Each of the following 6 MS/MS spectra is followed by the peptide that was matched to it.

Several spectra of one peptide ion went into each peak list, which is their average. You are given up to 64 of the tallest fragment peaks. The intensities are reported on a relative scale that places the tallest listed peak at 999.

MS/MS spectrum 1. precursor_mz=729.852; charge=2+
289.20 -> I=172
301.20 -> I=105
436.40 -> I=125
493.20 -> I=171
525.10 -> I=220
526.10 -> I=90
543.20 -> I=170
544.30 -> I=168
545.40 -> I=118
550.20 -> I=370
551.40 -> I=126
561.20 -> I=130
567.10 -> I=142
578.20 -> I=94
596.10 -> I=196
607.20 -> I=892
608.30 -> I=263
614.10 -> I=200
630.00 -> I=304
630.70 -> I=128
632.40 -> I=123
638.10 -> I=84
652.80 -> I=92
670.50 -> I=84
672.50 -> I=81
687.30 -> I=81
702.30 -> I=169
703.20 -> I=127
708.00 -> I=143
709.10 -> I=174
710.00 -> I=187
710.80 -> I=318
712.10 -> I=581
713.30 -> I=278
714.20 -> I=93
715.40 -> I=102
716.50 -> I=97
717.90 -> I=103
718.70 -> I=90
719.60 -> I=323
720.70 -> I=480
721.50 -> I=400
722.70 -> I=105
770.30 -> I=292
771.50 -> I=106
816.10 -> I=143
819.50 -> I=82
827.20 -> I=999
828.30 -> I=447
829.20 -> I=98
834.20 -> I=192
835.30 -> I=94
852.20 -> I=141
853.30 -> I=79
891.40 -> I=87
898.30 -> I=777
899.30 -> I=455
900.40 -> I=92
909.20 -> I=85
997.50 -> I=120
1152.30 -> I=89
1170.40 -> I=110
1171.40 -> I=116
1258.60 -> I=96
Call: SISSSVAGYGGGFGGR
Confidence: high
Lower-ranked matches: none
From protein: Keratin, type II cytoskeletal 2 epidermal (Krt2, Q6IG02)
Peak assignments: 289.20 y3, 493.20 y5, 543.20 b6-H2O, 550.20 y6, 561.20 b6, 607.20 y7, 608.30 y7 M+1, 630.00 y14++, 632.40 b7, 720.70 p-H2O++, 770.30 y8, 827.20 y9, 828.30 y9 M+1, 852.20 b9, 853.30 b9 M+1, 891.40 b10-H2O, 898.30 y10, 899.30 y10 M+1, 997.50 y11, 1170.40 b13, 1171.40 y13, 1258.60 y14

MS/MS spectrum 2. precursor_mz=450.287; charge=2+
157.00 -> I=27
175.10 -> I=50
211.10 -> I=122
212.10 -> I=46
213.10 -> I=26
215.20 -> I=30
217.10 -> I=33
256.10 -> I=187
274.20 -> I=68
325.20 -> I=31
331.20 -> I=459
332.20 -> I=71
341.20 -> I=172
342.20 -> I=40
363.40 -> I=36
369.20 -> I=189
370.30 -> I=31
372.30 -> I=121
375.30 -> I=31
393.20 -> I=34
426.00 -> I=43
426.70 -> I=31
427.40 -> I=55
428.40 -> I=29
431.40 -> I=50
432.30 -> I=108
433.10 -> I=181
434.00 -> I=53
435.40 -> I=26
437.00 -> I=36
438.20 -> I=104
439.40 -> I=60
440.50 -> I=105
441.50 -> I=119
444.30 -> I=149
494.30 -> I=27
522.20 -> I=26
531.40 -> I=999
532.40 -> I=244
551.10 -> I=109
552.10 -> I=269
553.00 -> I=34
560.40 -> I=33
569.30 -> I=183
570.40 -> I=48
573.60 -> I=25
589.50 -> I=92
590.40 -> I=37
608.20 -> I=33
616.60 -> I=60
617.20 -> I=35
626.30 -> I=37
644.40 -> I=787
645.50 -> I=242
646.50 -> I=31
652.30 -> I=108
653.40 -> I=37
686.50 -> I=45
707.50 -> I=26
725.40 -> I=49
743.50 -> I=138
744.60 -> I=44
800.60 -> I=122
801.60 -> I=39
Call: VGVISLGVR
Confidence: high
Lower-ranked matches: none
Peak assignments: 157.00 b2, 175.10 y1, 256.10 b3, 274.20 y2, 331.20 y3, 369.20 b4, 370.30 b4 M+1, 372.30 y7++, 438.20 b5-H2O, 441.50 p-H2O++, 444.30 y4, 531.40 y5, 532.40 y5 M+1, 569.30 b6, 570.40 b6 M+1, 644.40 y6, 645.50 y6 M+1, 707.50 b8-H2O, 743.50 y7, 744.60 y7 M+1, 800.60 y8, 801.60 y8 M+1

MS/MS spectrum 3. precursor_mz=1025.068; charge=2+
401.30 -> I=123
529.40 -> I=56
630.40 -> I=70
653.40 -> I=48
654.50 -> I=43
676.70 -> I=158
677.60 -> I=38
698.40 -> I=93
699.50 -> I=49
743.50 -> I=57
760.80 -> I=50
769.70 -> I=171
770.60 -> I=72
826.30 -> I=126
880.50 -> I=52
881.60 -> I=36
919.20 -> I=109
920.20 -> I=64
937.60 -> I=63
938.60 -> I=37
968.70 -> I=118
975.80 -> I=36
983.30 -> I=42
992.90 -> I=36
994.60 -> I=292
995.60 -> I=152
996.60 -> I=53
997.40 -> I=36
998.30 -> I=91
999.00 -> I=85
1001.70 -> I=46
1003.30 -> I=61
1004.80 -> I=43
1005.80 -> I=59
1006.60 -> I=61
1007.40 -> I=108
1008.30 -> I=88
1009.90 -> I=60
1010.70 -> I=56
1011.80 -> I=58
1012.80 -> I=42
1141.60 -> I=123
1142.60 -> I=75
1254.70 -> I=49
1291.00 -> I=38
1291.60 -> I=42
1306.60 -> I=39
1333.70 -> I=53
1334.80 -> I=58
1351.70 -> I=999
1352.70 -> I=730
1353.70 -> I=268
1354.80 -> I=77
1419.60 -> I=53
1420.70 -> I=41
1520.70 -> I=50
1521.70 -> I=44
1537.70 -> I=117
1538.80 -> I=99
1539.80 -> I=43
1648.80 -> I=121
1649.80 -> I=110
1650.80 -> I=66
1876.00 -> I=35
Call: VLGELWPLFGGHLTKPER
Confidence: high
Lower-ranked matches: none
From protein: ATP-binding cassette sub-family D member 3 (Abcd3, P16970)
Peak assignments: 401.30 y3, 529.40 y4, 630.40 y5, 676.70 y12++, 698.40 b6, 699.50 b6 M+1, 743.50 y6, 769.70 y13++, 826.30 y14++, 919.20 y16++, 937.60 y8, 938.60 y8 M+1, 975.80 y17++, 994.60 y9, 995.60 y9 M+1, 1141.60 y10, 1142.60 y10 M+1, 1254.70 y11, 1306.60 b12, 1333.70 y12-H2O, 1334.80 y12-NH3, 1351.70 y12, 1352.70 y12 M+1, 1419.60 b13, 1420.70 b13 M+1, 1537.70 y13, 1538.80 y13 M+1, 1648.80 b15, 1649.80 b15 M+1

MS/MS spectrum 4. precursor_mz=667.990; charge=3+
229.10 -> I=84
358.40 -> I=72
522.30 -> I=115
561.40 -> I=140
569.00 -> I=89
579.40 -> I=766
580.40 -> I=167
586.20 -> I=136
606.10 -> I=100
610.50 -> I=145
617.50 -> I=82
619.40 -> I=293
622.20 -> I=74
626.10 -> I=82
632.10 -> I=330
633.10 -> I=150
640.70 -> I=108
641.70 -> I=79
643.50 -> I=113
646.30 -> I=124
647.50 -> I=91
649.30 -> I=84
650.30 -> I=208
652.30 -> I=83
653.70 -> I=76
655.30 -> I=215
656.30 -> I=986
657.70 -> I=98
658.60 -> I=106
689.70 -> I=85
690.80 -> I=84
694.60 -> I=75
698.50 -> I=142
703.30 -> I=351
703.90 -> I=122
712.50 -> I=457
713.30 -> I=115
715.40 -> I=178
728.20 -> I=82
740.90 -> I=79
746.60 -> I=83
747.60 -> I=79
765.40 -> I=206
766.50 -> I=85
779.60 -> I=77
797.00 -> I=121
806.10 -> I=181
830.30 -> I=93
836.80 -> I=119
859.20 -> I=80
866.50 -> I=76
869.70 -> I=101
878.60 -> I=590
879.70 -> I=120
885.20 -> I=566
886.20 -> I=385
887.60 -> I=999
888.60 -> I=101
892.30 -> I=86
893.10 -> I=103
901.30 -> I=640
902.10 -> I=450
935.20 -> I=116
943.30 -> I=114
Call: VEYTEEEKQTWGTVFR
Confidence: high
Lower-ranked matches: none
From protein: Phenylalanine-4-hydroxylase (Pah, P04176)
Peak assignments: 229.10 b2, 522.30 y4, 569.00 b9++, 579.40 y5, 580.40 y5 M+1, 619.40 b10++, 622.20 b5, 703.30 b11-H2O++, 712.50 b11++, 740.90 b12++, 765.40 y6, 766.50 y6 M+1, 806.10 y13++, 866.50 y7, 887.60 y14++

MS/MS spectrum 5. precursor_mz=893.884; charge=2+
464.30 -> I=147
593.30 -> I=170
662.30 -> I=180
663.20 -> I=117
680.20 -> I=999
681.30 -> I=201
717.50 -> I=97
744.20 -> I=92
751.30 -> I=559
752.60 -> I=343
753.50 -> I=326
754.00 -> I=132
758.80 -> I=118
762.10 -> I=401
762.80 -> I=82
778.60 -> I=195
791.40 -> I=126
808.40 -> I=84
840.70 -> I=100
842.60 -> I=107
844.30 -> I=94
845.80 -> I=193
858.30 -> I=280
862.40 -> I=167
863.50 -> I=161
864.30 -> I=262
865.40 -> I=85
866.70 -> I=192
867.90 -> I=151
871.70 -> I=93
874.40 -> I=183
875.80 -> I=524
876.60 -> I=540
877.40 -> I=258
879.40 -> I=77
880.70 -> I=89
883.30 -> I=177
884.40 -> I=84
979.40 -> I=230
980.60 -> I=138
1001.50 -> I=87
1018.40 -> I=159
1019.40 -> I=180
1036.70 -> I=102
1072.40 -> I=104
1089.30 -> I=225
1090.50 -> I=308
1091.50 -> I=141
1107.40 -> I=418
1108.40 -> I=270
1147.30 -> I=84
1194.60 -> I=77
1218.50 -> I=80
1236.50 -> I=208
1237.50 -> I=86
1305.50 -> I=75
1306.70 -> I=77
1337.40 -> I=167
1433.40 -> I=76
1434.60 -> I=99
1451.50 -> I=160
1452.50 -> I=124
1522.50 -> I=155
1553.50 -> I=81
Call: TYANTEQDLASEDDSK
Confidence: high
Lower-ranked matches: none
From protein: Multidrug resistance-associated protein 1 (Abcc1, Q8CG09)
Peak assignments: 593.30 y5, 662.30 b6-H2O, 680.20 y6 or b6, 751.30 y7, 762.10 y14++, 808.40 b7, 864.30 y8, 865.40 y8 M+1, 979.40 y9, 980.60 y9 M+1, 1018.40 b9-H2O, 1019.40 b9-NH3, 1107.40 y10, 1108.40 y10 M+1, 1194.60 b11, 1218.50 y11-H2O, 1236.50 y11, 1237.50 y11 M+1, 1305.50 b12-H2O, 1337.40 y12, 1433.40 y13-H2O, 1451.50 y13, 1452.50 y13 M+1, 1522.50 y14, 1553.50 b14

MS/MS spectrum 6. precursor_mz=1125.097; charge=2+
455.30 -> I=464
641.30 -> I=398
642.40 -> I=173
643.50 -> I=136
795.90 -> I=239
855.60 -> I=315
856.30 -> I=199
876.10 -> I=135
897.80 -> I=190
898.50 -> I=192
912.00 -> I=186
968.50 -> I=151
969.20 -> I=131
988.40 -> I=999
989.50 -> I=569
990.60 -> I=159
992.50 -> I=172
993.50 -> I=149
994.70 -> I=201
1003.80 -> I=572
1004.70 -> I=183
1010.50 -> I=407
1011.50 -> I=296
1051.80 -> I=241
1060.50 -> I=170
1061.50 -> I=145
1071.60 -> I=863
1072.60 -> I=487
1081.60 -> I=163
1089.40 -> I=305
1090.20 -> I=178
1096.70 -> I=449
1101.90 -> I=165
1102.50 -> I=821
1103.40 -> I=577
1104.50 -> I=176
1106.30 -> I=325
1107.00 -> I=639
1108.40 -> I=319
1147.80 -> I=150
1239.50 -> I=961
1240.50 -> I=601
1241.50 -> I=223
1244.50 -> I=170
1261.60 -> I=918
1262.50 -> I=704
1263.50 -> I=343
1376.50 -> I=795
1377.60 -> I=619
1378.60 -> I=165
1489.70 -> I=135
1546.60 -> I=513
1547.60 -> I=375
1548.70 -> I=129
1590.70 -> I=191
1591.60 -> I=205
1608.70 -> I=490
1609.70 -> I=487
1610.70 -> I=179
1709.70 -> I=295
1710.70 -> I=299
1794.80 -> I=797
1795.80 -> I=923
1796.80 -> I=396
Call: VTILIYGLHHNPSYWPNPK
Confidence: high
Lower-ranked matches: none
From protein: Cytochrome P450 4A2 (Cyp4a2, P20816)
Peak assignments: 455.30 y4, 641.30 y5, 642.40 y5 M+1, 912.00 y15++, 968.50 y16++, 988.40 y8, 989.50 y8 M+1, 992.50 b9-H2O, 1010.50 b9, 1011.50 b9 M+1, 1102.50 y9, 1103.40 y9 M+1, 1147.80 b10, 1239.50 y10, 1240.50 y10 M+1, 1244.50 b11-NH3, 1261.60 b11, 1262.50 b11 M+1, 1376.50 y11, 1377.60 y11 M+1, 1489.70 y12, 1546.60 y13, 1547.60 y13 M+1, 1590.70 b14-H2O, 1591.60 b14-NH3, 1608.70 b14, 1609.70 b14 M+1, 1709.70 y14, 1710.70 y14 M+1, 1794.80 b15, 1795.80 b15 M+1

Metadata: In terms of species, the sample is from Rattus norvegicus. Tandem mass spectra were obtained by CID. Fragments were measured at unit resolution, so match them within 0.5 m/z.